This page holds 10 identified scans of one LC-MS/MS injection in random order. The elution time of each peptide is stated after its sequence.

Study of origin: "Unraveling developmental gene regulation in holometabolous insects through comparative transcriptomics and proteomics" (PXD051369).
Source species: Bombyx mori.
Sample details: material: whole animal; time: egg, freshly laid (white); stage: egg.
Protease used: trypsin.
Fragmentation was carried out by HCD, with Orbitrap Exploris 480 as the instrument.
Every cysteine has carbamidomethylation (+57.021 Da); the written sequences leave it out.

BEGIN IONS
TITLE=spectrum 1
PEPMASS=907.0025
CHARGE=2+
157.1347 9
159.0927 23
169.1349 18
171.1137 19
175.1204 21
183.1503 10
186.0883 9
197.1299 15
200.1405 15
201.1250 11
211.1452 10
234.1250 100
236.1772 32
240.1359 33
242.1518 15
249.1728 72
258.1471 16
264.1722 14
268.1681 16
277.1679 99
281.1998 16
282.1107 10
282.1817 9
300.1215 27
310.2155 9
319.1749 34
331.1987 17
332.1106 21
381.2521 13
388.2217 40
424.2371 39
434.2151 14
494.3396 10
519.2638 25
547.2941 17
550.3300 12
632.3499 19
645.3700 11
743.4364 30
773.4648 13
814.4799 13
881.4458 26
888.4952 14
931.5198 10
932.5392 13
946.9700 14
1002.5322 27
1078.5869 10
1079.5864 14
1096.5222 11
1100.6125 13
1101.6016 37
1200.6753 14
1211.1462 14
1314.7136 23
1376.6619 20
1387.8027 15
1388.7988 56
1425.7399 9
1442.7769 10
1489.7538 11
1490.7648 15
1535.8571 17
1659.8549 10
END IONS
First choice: GSIIQNVVNN[+0.9840]LIIDGSR - 0.95
Peaks accounted for: y10+ = 1101.60 | y3+ = 319.17 | b3-H2O+ = 240.14 | y9+ = 1002.53 | y12+ = 1314.71 | y1+ = 175.12 | y5+ = 547.29 | b3+ = 258.15 | y11+ = 1200.68 | y8+ = 888.50 | y7+ = 773.46 | y13+ = 1442.78 | y13-NH3+ = 1425.74
RT (min): 114.1

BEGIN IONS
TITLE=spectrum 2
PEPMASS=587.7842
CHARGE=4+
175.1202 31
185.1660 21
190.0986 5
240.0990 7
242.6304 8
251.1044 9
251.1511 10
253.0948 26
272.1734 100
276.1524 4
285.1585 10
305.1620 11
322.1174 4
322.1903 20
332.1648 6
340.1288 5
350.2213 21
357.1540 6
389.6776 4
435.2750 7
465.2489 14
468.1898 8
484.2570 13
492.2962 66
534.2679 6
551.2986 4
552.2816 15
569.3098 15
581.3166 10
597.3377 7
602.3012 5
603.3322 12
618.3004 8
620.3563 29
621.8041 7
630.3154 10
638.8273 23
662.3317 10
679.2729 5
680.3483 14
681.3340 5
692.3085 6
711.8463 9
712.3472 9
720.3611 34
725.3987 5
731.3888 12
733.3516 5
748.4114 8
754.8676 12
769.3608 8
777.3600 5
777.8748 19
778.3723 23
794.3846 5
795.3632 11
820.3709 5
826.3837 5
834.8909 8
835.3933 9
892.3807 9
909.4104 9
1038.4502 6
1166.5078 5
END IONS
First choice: VIHDSQNN[+0.9840]YDREQQQGLFR - 0.98
Peaks accounted for: y4+ = 492.30 | y11++ = 720.36 | y1+ = 175.12 | y5+ = 620.36 | int HD = 253.09 | y10++ = 638.83 | y12++ isotope = 778.37 | b3+ = 350.22 | a2+ = 185.17 | y2+ = 322.19 | y12++ = 777.87 | b5+ = 552.28 | b4+ = 465.25 | y5-NH3+ = 603.33 | y6-NH3+ = 731.39 | y2-NH3+ = 305.16 | y10-NH3++ = 630.32 | y9++ = 581.32 | b6-H2O+ = 662.33 | int IH = 251.15 | b8-NH3+ = 892.38 | y11-NH3++ isotope = 712.35 | b8+ = 909.41 | y11-NH3++ = 711.85 | y13++ isotope = 835.39 | int HDSQ = 468.19 | y6+ = 748.41 | y12-NH3++ = 769.36 | y13++ = 834.89 | y3+ = 435.28 | b5-H2O+ = 534.27 | b6-NH3++ = 332.16 | b7+ = 794.38 | int HDS = 340.13 | y13-NH3++ = 826.38 | b7-NH3+ = 777.36 | int HDS-H2O = 322.12
RT (min): 54.3

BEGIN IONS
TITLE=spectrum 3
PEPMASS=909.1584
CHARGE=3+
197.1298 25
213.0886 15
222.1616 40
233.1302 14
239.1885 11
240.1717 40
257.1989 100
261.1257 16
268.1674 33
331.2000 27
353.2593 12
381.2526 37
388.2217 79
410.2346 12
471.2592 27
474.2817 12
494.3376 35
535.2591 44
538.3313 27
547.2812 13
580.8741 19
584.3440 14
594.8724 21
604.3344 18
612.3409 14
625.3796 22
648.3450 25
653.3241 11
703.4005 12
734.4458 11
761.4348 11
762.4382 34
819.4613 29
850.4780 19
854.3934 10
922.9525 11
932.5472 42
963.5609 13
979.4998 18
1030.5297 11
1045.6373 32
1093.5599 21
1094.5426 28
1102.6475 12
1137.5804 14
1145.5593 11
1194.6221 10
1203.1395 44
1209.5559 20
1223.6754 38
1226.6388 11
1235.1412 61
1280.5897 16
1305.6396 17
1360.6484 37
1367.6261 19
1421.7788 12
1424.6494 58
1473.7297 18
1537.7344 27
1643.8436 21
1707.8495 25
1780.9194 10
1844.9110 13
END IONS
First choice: KKPVALLMHGLLGSADDW[+31.9898]LLM[+15.9949]GPSK - 0.90
Peaks accounted for: b2+ = 257.20 | y4+ = 388.22 | y23++ = 1235.14 | y13+ = 1424.65 | y5+ = 535.26 | y23-CH4SO++ = 1203.14 | b2-NH3+ = 240.17 | int PVAL = 381.25 | y13-CH4SO+ = 1360.65 | int PVALL = 494.34 | int PVA = 268.17 | y5-CH4SO+ = 471.26 | b10++ = 538.33 | y14+ = 1537.73 | y3+ = 331.20 | y16+ = 1707.85 | y6+ = 648.35 | int PV = 197.13 | int PVALLM = 625.38 | y16-CH4SO+ = 1643.84 | b11++ = 594.87 | y10+ = 1209.56 | y12+ = 1367.63 | y8+ = 979.50 | y14-CH4SO+ = 1473.73 | y11+ = 1280.59 | y6-CH4SO+ = 584.34 | y17+ = 1844.91 | y10-CH4SO+ = 1145.56 | b2-H2O+ = 239.19 | y9-CH4SO+ = 1030.53 | y17++ = 922.95 | y7+ = 761.43
RT (min): 105.6

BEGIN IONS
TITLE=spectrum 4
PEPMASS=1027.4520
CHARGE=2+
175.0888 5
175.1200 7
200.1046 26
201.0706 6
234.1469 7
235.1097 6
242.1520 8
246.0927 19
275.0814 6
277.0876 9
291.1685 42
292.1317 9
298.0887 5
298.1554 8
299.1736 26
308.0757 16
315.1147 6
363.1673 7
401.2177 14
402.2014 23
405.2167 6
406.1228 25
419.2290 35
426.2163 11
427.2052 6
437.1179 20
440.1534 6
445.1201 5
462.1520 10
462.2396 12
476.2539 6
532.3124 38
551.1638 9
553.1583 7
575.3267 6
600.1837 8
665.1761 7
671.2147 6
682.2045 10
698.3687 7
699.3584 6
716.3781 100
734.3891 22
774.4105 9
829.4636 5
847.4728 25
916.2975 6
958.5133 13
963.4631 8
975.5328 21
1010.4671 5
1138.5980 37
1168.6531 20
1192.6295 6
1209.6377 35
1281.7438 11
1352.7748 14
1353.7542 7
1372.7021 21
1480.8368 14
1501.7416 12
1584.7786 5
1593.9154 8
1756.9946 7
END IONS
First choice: MNCM[+15.9949]EYAYQLW[+15.9949]LQGSK - 0.90
Peaks accounted for: y6-H2O+ = 716.38 | y3+ = 291.17 | y5+ = 532.31 | y9+ = 1138.60 | y4+ = 419.23 | y10+ = 1209.64 | int LQG = 299.17 | y7+ = 847.47 | b3+ = 406.12 | y4-NH3+ = 402.20 | y6+ = 734.39 | y11+ = 1372.70 | y8+ = 975.53 | int CM[+15.9949]E = 437.12 | b2+ = 246.09 | int CM[+15.9949] = 308.08 | y4-H2O+ = 401.22 | y8-NH3+ = 958.51 | y12+ = 1501.74 | b5+ = 682.20 | int NCM[+15.9949]E = 551.16 | int M[+15.9949]E = 277.09 | int YQ = 292.13 | int CM[+15.9949]EY = 600.18 | int QL = 242.15 | y2+ = 234.15 | int AYQ = 363.17 | b5-NH3+ = 665.18 | b4+ = 553.16 | int YA = 235.11 | int NC = 275.08 | int YQL = 405.22 | int AYQL = 476.25 | int M[+15.9949]EY = 440.15 | y7-H2O+ = 829.46 | y13-CH4SO+ = 1584.78
RT (min): 93.3

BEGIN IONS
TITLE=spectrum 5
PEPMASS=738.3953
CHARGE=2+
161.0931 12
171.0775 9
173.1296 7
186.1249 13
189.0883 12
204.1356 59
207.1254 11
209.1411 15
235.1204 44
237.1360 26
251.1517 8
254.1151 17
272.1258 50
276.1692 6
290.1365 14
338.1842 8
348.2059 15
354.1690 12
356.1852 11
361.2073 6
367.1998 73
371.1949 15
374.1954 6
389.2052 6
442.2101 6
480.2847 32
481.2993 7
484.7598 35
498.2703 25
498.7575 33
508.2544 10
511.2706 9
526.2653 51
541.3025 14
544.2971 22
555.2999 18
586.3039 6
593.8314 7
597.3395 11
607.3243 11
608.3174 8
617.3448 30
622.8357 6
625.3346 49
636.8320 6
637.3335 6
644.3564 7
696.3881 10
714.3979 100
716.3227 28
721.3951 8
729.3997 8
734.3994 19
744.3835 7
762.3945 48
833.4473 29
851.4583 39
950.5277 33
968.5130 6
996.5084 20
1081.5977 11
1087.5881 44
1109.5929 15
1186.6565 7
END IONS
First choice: TSTVHVHPHLYGK - 0.99
Peaks accounted for: y6+ = 714.40 | y3+ = 367.20 | y2+ = 204.14 | b5+ = 526.27 | b3-H2O+ = 272.13 | b6+ = 625.33 | b7+ = 762.39 | int HP = 235.12 | y9+ = 1087.59 | y7+ = 851.46 | b9++ = 498.76 | y8+ = 950.53 | y4+ = 480.28 | y5+ = 617.34 | int VH = 237.14 | a5+ = 498.27 | y9++ = 544.30 | b9+ = 996.51 | a7+ = 734.40 | b10++ = 555.30 | int VH-CO = 209.14 | b4-H2O+ = 371.19 | b10+ = 1109.59 | int PHL = 348.21 | b3+ = 290.14 | y2-H2O+ = 186.12 | a2+ = 161.09 | b2+ = 189.09 | a10+ = 1081.60 | a6+ = 597.34 | b6-H2O+ = 607.32 | int HP-CO = 207.13 | b5-H2O+ = 508.25 | b2-H2O+ = 171.08 | int PHLY = 511.27 | int HL = 251.15 | int TVH = 338.18 | y10+ = 1186.66 | y10++ = 593.83 | y11++ = 644.36 | b7-H2O+ = 744.38 | b11++ isotope = 637.33 | b11++ = 636.83 | int HVH = 374.20 | a9+ = 968.51 | b4+ = 389.21
RT (min): 38.8

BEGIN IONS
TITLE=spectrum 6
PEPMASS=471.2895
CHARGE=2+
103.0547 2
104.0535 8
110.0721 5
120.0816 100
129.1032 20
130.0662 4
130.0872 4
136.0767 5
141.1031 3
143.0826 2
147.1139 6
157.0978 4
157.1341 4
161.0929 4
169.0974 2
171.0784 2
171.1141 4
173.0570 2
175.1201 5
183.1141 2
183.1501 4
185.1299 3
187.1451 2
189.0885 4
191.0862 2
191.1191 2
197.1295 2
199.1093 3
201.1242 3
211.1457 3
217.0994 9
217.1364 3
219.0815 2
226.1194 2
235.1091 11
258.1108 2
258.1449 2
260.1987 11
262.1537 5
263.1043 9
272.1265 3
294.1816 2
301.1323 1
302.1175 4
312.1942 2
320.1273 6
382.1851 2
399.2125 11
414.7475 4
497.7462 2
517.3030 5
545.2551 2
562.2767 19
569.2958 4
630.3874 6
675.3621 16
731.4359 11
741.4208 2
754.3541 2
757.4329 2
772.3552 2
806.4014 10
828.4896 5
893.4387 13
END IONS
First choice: LPTLAADLK - 0.99
Peaks accounted for: y1-H2O+ = 129.10 | y2+ = 260.20 | y7+ = 731.44 | y1+ = 147.11 | y6+ = 630.39 | y5+ = 517.30 | y8+ = 828.49 | y8++ = 414.75 | a2+ = 183.15 | y1-NH3+ = 130.09 | b2+ = 211.15 | b3-H2O+ = 294.18 | b3+ = 312.19
RT (min): 77.8

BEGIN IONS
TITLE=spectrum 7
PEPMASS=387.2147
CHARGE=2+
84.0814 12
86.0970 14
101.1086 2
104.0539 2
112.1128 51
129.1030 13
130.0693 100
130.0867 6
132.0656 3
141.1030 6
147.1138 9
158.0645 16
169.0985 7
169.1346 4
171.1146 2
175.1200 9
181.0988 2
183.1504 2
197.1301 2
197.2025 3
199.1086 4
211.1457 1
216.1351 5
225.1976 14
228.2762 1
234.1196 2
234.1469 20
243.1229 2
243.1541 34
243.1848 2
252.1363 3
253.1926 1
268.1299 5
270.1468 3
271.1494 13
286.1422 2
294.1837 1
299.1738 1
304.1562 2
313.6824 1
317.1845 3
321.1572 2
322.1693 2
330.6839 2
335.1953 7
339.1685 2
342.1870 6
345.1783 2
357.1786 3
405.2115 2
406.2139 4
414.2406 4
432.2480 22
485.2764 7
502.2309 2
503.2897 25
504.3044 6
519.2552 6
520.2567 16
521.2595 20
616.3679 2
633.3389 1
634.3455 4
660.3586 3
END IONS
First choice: [+26.0157]-MIAPTSK - 0.85
Peaks accounted for: a1+ = 130.07 | a2+ = 243.15 | y5+ = 503.29 | y4+ = 432.25 | y2+ = 234.15 | b1+ = 158.06 | immonium L/I = 86.10 | b2+ = 271.15 | y1-H2O+ = 129.10 | immonium K-NH3 = 84.08 | y1+ = 147.11 | y3+ = 335.20 | y5-H2O+ = 485.28 | int AP = 169.10 | b3+ = 342.19 | y1-NH3+ = 130.09 | int AP-CO = 141.10 | y2-H2O+ = 216.14 | int PTS-H2O = 268.13 | y4-H2O+ = 414.24 | int PT = 199.11 | int APT-H2O = 252.14 | int APT = 270.15 | y3-H2O+ = 317.18 | int APTS = 357.18 | int PT-CO = 171.11 | y6+ = 616.37 | immonium M = 104.05 | int PTS = 286.14 | int PT-H2O = 181.10 | immonium K = 101.11
RT (min): 65.6

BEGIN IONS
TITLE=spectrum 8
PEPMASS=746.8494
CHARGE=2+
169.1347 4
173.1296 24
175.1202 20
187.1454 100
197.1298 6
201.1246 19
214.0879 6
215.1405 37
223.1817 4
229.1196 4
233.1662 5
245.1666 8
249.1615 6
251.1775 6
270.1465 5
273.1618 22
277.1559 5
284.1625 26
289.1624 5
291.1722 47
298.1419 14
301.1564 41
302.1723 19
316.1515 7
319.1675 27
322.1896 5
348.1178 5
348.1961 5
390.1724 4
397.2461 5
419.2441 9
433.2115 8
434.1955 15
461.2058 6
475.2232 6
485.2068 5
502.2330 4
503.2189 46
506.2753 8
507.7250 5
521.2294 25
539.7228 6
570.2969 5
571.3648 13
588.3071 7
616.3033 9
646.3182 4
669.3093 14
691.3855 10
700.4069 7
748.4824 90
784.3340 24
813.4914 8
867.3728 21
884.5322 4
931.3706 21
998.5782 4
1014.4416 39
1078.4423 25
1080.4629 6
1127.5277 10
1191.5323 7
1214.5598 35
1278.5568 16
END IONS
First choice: TLSLFM[+15.9949]DM[+31.9898]SPFR - 0.90
Peaks accounted for: a2+ = 187.15 | y8-CH4SO+ = 1014.44 | b2+ = 215.14 | y10-CH4SO+ = 1214.56 | b3-H2O+ = 284.16 | y8+ = 1078.44 | y6+ = 784.33 | y7-CH4SO+ = 867.37 | y7+ = 931.37 | y1+ = 175.12 | b3+ = 302.17 | y10+ = 1278.56 | y5+ = 669.31 | y9-CH4SO+ = 1127.53 | y3+ = 419.24 | y4+ = 506.28 | y9+ = 1191.53 | b2-H2O+ = 197.13 | y8++ = 539.72 | y2+ = 322.19 | int SLF = 348.20 | b4-H2O+ = 397.25 | y8-CH4SO++ = 507.73
RT (min): 106.0

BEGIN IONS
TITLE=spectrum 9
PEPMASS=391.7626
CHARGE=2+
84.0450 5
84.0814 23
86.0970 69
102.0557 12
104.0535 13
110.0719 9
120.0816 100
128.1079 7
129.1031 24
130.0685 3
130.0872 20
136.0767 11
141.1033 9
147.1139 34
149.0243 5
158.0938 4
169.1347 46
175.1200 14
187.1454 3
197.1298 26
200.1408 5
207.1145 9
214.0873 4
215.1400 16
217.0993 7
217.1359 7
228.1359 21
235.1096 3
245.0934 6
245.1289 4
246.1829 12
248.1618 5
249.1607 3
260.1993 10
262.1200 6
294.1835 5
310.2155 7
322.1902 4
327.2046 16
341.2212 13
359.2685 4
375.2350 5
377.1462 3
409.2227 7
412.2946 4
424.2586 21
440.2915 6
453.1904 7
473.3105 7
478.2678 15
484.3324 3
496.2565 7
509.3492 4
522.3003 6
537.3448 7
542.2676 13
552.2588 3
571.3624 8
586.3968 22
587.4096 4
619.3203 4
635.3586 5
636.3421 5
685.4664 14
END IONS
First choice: PVINIVK - 0.99
Peaks accounted for: immonium L/I = 86.10 | a2+ = 169.13 | y1+ = 147.11 | b2+ = 197.13 | y1-H2O+ = 129.10 | immonium K-NH3 = 84.08 | y5+ = 586.40 | b4+ = 424.26 | y1-NH3+ = 130.09 | int VIN = 327.20 | y6+ = 685.47 | int INI = 341.22 | y2+ = 246.18 | y4+ = 473.31 | b5+ = 537.34 | b3+ = 310.22 | int VINI = 440.29 | a5+ = 509.35 | y3+ = 359.27
RT (min): 77.7

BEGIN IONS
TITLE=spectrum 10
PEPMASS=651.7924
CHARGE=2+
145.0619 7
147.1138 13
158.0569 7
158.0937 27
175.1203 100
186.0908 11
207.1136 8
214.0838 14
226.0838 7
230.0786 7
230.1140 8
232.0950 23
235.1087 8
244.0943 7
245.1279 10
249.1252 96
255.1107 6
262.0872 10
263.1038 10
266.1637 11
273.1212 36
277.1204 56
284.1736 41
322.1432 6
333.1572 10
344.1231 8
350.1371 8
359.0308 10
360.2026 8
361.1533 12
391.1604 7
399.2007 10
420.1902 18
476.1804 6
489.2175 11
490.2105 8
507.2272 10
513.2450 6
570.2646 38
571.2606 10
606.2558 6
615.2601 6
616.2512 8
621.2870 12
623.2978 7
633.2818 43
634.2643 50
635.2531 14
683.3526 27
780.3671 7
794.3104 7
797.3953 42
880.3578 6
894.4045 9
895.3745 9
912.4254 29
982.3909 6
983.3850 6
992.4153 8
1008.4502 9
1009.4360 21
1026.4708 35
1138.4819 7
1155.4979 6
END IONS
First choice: FENN[+0.9840]NLGNDHK - 0.98
Peaks accounted for: a2+ = 249.13 | b2+ = 277.12 | y7+ = 797.40 | y2+ = 284.17 | y5+ = 570.26 | y9+ = 1026.47 | y8+ = 912.43 | y6+ = 683.35 | y9-NH3+ = 1009.44 | y1+ = 147.11 | y2-H2O+ = 266.16 | y3+ = 399.20 | y9-H2O+ = 1008.45 | y8-H2O+ = 894.40 | int NN[+0.9840]N = 344.12 | y10-NH3+ = 1138.48 | int EN-H2O = 226.08 | int EN = 244.09 | b3+ = 391.16 | int NN[+0.9840] = 230.08 | y7-NH3+ = 780.37 | y4+ = 513.25
RT (min): 27.2